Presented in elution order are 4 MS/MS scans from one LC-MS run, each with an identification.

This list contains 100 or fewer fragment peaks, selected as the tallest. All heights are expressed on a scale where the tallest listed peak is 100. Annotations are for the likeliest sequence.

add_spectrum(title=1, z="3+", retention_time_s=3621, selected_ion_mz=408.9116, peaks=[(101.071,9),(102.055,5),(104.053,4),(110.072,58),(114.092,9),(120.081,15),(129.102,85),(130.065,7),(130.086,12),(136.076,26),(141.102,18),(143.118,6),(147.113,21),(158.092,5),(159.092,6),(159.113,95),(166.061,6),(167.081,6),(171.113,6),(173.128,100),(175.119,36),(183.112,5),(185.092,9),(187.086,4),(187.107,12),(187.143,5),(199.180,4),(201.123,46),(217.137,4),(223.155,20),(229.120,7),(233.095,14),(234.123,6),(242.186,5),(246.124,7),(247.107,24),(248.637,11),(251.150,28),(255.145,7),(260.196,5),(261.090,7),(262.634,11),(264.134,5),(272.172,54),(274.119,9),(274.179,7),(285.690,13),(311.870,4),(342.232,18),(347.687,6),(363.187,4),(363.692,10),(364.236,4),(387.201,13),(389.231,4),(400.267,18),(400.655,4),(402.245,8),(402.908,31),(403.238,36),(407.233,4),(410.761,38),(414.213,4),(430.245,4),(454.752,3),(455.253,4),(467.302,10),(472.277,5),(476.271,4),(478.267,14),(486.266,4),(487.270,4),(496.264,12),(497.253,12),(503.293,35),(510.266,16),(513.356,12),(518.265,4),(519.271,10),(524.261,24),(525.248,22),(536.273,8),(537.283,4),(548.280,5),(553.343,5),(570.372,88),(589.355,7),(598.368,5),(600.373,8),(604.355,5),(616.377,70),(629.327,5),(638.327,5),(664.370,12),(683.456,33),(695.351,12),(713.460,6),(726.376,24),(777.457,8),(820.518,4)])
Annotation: 175.119 y1+ +R; 272.172 y2+ +P; 400.267 y3+ +K; 513.356 y4+ +L; 570.372 y5+ +G; 285.690 y5++; 683.456 y6+ +I; 342.232 y6++; 820.518 y7+ +H; 410.761 y7++; 274.179 y7+++; 467.302 y8++ +L; 311.870 y8+++; 158.092 y1-NH3+; 255.145 y2-NH3+; 553.343 y5-NH3+; 402.245 y7-NH3++; 274.119 b2-H2O+; 387.201 b3-H2O+; 524.261 b4-H2O+; 525.248 b4-NH3+; 262.634 b4-H2O++; 638.327 b5-NH3+; 695.351 b6-NH3+; 347.687 b6-H2O++; 101.071 a1+; 264.134 a2+; 402.908 precursor-H2O+++; 403.238 precursor-NH3+++; 364.236 int LHI; 414.213 int YLH; 110.072 Imm-H; 136.076 Imm-Y
Best hit: QYLHIGLKPR
Certainty: 99%
Calculated monoisotopic mass: 1223.7139 Da
Neutral mass: 1223.713 Da
Probable second peptide in the scan: SVEMLKEM(+15.99)IK (3+), giving 147.113 y1+; 187.107 b2+; 260.196 y2+; 407.233 y3+; 536.273 y4+; 664.370 y5+; 777.457 y6+

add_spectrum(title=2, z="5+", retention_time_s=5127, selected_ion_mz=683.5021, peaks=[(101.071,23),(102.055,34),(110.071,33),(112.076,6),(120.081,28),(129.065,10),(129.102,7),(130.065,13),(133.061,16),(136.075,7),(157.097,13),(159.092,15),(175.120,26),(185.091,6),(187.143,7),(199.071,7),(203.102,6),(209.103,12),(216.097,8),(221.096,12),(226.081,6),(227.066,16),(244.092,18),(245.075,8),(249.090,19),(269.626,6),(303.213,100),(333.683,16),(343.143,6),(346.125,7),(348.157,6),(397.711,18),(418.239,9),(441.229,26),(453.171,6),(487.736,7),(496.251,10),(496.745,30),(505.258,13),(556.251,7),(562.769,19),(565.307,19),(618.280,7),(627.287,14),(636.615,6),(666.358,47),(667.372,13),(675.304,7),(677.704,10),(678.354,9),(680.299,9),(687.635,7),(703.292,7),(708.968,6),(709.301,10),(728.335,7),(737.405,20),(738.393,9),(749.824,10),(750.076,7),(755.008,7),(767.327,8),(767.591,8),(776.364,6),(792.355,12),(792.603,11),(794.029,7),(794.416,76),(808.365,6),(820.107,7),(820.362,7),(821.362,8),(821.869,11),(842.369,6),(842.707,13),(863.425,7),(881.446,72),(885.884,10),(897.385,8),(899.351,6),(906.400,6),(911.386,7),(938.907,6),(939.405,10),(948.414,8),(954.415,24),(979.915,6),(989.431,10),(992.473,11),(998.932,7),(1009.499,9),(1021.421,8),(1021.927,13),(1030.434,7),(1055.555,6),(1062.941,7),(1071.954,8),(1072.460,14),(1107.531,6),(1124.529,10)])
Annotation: 175.120 y1+ +R; 303.213 y2+ +K; 418.239 y3+ +D; 565.307 y4+ +F; 666.358 y5+ +T; 333.683 y5++; 737.405 y6+ +A; 794.416 y7+ +G; 397.711 y7++; 881.446 y8+ +S; 441.229 y8++; 1009.499 y9+ +Q; 505.258 y9++; 1124.529 y10+ +D; 562.769 y10++; 627.287 y11++ +E; 728.335 y13++ +TT; 821.362 y15++ +AD; 885.884 y16++ +E; 954.415 y17++ +H; 636.615 y17+++; 755.008 y20+++ +NQI; 842.369 y22+++ +FD; 249.090 b2+ +M(+15.99)T; 348.157 b3+ +V; 556.251 b5+ +AH; 703.292 b6+ +M(+15.99); 979.915 b16++; 1030.434 b17++ +T; 863.425 y8-H2O+; 992.473 y9-NH3+; 496.251 y9-H2O++; 496.745 y9-NH3++; 618.280 y11-H2O++; 185.091 b2-CH4SO+; 269.626 b5-H2O++; 343.143 b6-H2O++; 1021.421 b17-H2O++; 1021.927 b17-NH3++; 1071.954 b18-H2O++; 1072.460 b18-NH3++; 221.096 a2+; 129.065 int GA; 203.102 int TT; 209.103 int AH; 216.097 int QS; 227.066 int ED-H2O; 244.092 int DQ; 245.075 int ED; 346.125 int TED; 453.171 int HEAD; 101.071 Imm-Q; 102.055 Imm-E; 110.071 Imm-H; 120.081 Imm-F; 159.092 Imm-W; 821.869 y15++ iso1; 842.707 y22+++ iso1
Best hit: M(+15.99)TVAHM(+15.99)WFDNQIHEADTTEDQSGATFDKR
Certainty: 99%
Calculated monoisotopic mass: 3412.4725 Da
Neutral mass: 3412.474 Da

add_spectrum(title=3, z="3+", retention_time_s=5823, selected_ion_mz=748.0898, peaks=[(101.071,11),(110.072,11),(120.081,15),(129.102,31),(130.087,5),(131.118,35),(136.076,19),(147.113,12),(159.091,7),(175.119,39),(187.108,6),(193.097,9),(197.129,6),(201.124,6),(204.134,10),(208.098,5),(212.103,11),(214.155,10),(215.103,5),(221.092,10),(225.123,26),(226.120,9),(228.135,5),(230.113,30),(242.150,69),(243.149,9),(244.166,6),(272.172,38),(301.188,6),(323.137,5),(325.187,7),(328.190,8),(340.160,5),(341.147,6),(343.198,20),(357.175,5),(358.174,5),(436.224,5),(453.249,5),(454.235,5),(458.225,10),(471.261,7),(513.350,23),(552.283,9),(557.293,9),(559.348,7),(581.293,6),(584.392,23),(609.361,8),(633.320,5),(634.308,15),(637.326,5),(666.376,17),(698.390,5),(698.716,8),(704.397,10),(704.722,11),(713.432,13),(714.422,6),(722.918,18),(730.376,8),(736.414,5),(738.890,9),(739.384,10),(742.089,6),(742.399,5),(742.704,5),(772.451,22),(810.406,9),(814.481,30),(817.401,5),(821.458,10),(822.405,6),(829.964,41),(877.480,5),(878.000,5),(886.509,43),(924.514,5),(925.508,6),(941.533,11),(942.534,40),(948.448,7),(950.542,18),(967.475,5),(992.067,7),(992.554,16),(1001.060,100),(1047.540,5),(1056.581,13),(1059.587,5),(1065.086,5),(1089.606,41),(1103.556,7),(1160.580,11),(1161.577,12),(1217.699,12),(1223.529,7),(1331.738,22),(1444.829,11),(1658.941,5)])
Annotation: 175.119 y1+ +R; 513.350 y4+ +PLK; 584.392 y5+ +A; 713.432 y6+ +E; 814.481 y7+ +T; 942.534 y8+ +Q; 1089.606 y9+ +F; 1217.699 y10+ +K; 609.361 y10++; 1331.738 y11+ +N; 666.376 y11++; 1444.829 y12+ +I; 722.918 y12++; 772.451 y13++ +V; 1658.941 y14+ +D; 829.964 y14++; 886.509 y15++ +I; 950.542 y16++ +Q; 1001.060 y17++ +T; 1065.086 y18++ +Q; 242.150 b2+ +IQ; 343.198 b3+ +T; 471.261 b4+ +Q; 925.508 y8-NH3+; 821.458 y14-NH3++; 878.000 y15-NH3++; 941.533 y16-H2O++; 992.554 y17-NH3++; 1056.581 y18-NH3++; 225.123 b2-NH3+; 325.187 b3-H2O+; 453.249 b4-H2O+; 454.235 b4-NH3+; 214.155 a2+; 742.089 precursor-H2O+++; 187.108 int DV-CO; 212.103 int QT-H2O; 215.103 int DV; 228.135 int IN; 230.113 int QT; 328.190 int IDV; 340.160 int QTQ-H2O; 357.175 int QID; 358.174 int QTQ; 458.225 int TQID; 101.071 Imm-Q; 120.081 Imm-F
Best hit: IQTQIDVINKFQTEAPLKR
Certainty: 99%
Calculated monoisotopic mass: 2241.2481 Da
Neutral mass: 2241.248 Da

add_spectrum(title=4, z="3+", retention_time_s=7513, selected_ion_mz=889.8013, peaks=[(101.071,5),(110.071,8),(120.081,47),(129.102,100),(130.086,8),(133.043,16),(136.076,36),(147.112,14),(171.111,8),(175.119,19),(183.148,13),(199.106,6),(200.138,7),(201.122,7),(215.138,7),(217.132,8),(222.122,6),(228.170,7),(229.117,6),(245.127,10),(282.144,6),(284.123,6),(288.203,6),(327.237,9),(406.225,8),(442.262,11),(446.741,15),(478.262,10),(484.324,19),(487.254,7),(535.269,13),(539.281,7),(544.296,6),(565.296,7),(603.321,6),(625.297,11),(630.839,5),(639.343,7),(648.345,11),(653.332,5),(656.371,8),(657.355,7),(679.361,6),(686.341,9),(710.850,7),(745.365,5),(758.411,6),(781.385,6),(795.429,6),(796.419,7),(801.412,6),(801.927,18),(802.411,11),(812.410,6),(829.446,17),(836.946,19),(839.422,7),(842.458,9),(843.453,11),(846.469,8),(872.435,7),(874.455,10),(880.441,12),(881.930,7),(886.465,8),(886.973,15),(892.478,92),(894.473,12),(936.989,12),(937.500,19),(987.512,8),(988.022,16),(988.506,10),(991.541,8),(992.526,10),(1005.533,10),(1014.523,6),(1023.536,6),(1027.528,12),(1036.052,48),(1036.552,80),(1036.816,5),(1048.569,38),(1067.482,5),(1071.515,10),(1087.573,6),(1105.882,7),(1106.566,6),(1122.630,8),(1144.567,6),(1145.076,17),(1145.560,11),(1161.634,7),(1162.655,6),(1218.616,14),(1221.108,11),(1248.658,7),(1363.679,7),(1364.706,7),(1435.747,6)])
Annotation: 147.112 y1+ +K; 406.225 y4+ +TSA; 535.269 y5+ +E; 648.345 y6+ +L; 795.429 y7+ +F; 892.478 y8+ +P; 446.741 y8++; 991.541 y9+ +V; 1048.569 y10+ +G; 1161.634 y11+ +L; 228.170 b2+ +KV; 327.237 b3+ +V; 442.262 b4+ +D; 657.355 b6+ +NT; 758.411 b7+ +T; 829.446 b8+ +A; 936.989 b18++; 129.102 y1-H2O+; 130.086 y1-NH3+; 200.138 y2-H2O+; 201.122 y2-NH3+; 874.455 y8-H2O+; 539.281 b5-NH3+; 639.343 b6-H2O+; 812.410 b8-NH3+; 745.365 b14-NH3++; 801.412 b15-H2O++; 487.254 int PFLE; 120.081 Imm-F
Best hit: KVVDNTTAKEFADSLGVPFLETSAK
Certainty: 99%
Calculated monoisotopic mass: 2666.3803 Da
Neutral mass: 2666.382 Da

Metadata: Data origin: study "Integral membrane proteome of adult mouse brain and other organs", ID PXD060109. This one is from Mus musculus. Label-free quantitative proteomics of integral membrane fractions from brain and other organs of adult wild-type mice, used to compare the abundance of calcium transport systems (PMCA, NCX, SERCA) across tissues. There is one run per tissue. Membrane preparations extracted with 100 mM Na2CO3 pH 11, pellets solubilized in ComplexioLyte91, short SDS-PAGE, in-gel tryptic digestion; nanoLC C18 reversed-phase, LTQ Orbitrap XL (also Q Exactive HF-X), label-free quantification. Recorded for this sample: genotype: wild type; material: forebrain; extract: integral membrane fraction (carbonate-extracted); time: adult. The proteins underwent trypsin digestion.